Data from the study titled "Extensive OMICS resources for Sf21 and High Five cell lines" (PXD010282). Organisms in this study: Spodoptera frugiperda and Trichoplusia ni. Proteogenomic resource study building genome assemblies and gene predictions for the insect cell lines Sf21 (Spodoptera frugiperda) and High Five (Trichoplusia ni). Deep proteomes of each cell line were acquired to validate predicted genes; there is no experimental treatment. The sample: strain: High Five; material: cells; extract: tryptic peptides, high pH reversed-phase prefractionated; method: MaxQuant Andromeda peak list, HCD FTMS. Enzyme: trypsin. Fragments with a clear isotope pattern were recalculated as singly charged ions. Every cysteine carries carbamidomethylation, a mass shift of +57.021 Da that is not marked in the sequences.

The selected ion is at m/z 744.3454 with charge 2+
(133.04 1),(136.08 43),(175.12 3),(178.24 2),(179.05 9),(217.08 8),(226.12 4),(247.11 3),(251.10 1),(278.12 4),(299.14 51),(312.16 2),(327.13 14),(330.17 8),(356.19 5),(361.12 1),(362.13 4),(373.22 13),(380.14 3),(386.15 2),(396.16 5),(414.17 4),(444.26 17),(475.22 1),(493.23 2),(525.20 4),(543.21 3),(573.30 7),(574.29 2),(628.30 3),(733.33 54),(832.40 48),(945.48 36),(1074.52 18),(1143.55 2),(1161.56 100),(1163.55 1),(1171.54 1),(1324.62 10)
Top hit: YYSELVCEAPTR 99%
Mods: only the fixed ones
Molecular formula: C65H98N16O22S
Monoisotopic mass: 1486.6762 Da
Error: +0.0 ppm
Source protein: Glucose 1,6-bisphosphate synthase (LOC113497187, A0A7E5VVP9)
Protein positions: 567-578
Organism: Trichoplusia ni
Precursor neutral mass: 1486.676 Da
Stretches of unproven order: P10-T11
Fragment ions: 1161.56 is y10, 733.33 is y6, 299.14 is a2, 832.40 is y7, 136.08 is Imm-Y, 945.48 is y8, 1074.52 is y9, 444.26 is y4, 327.13 is b2, 373.22 is y3, 1324.62 is y11, 330.17 is SEL internal, 217.08 is SE internal, 573.30 is y5, 396.16 is b3-H2O, 356.19 is y3-NH3, 414.17 is b3, 525.20 is b4-H2O, 362.13 is YSE-H2O internal, 543.21 is b4, 380.14 is YSE internal, 175.12 is y1, 493.23 is YSEL internal, 1143.55 is y10-H2O, 312.16 is SEL-H2O internal, 251.10 is YS internal, 133.04 is Imm-C(cam), 361.12 is CEA internal